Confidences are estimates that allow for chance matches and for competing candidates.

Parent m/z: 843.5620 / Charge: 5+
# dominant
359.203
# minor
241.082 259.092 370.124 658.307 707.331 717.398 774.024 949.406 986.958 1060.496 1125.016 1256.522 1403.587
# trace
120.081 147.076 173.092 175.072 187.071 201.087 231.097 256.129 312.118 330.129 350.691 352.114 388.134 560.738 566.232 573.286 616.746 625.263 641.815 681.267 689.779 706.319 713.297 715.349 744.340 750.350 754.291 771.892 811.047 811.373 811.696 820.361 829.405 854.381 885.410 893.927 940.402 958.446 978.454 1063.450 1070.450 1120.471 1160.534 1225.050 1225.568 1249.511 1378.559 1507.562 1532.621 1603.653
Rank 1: SSVM(ox)RENENGEEEEEEAEFGEEDLFHQQGDPRTTSR
Assignment confidence: 99%
PTMs: oxidation on M4; Molecular formula: C170H257N51O73S; Calculated monoisotopic mass: 4212.7686 Da; Matched intensity: 87%; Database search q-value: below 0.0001; Observed mass: 4212.774 Da; Residues whose order the peaks leave open: V3-E6, Q27-D30, P31-R36
Peak annotations:
120.081 → Imm-F
147.076 → a2+
173.092 → int EA-CO
175.072 → b2+
187.071 → int GE
201.087 → int EA
231.097 → int EE-CO
241.082 → int EE-H2O
256.129 → b3-H2O+
259.092 → int EE
312.118 → int EEA-H2O
330.129 → int EEA
350.691 → y6-NH3++
359.203 → y6++
370.124 → int EEE-H2O
388.134 → int EEE
560.738 → b10++
573.286 → y10++
616.746 → b11-NH3++
625.263 → b11++
641.815 → y11++
658.307 → y17+++
681.267 → b12-NH3++
689.779 → b12++
706.319 → b6+
707.331 → y18+++
715.349 → y12++
717.398 → y6+
750.350 → y19+++
771.892 → y13++
774.024 → y20+++
820.361 → b7+
829.405 → y14++
885.410 → y15-NH3++
893.927 → y15++
949.406 → b8+
958.446 → y16++
978.454 → y17-NH3++
986.958 → y17++
1060.496 → y18++
1063.450 → b9+
1120.471 → b10+
1125.016 → y19++
1160.534 → y20++
1225.050 → y21++
1249.511 → b11+
1378.559 → b12+

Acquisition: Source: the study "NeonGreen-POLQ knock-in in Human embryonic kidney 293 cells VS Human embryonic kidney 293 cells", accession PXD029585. Organism of origin: Homo sapiens. Recorded for this sample: strain: HEK-293T; material: nuclear extract; extract: mNeonGreen-Trap immunoprecipitation. The peptides come from proteins digested with trypsin. Instrument and fragmentation method: Orbitrap Exploris 480, HCD.